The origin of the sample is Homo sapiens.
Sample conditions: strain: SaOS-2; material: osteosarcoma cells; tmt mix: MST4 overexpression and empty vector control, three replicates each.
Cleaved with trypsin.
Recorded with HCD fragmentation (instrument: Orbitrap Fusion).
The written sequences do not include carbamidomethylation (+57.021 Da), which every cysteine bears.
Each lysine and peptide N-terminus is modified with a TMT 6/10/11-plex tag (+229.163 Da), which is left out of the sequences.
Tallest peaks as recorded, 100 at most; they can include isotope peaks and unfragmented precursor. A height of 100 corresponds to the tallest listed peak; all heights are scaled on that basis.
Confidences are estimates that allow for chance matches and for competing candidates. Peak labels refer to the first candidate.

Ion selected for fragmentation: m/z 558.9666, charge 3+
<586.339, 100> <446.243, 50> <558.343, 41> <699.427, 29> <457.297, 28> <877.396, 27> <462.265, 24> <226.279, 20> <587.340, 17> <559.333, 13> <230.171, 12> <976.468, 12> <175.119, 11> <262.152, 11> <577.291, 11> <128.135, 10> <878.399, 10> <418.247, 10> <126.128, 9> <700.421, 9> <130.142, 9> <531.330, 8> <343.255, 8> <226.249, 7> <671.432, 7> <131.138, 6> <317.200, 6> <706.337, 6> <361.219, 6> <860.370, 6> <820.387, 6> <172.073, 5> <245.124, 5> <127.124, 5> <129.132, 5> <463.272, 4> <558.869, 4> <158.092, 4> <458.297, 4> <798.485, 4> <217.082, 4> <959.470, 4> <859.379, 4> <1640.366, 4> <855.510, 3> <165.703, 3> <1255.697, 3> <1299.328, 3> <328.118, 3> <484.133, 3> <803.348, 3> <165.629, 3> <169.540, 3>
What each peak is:
175.119  y1
262.152  y2
361.219  y3
462.265  y4
577.291  y5
706.337  y6
820.387  y7
877.396  y8
976.468  y9
343.255  b1
457.297  b2
586.339  b3
699.427  b4
798.485  b5
855.510  b6
158.092  y1-NH3
245.124  y2-NH3
803.348  y7-NH3
859.379  y8-H2O
860.370  y8-NH3
671.432  a4
172.073  int GN
217.082  int DT
230.171  intact tag
126.128  reporter ion
127.124  reporter ion
128.135  reporter ion
129.132  reporter ion
130.142  reporter ion
131.138  reporter ion
458.297  b2+i
463.272  y4+i
587.340  b3+i
878.399  y8+i
Best hit: LNEIVGNEDTVSR
Probability correct: 99%
Other contenders: none
Modified residues: only the fixed ones
Elemental formula: C67[13C]4H120N19[15N]O26
Precursor error: -0.4 ppm
Intensity explained: 68%
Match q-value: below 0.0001
Observed mass: 1673.878 Da
Order taken from the database: none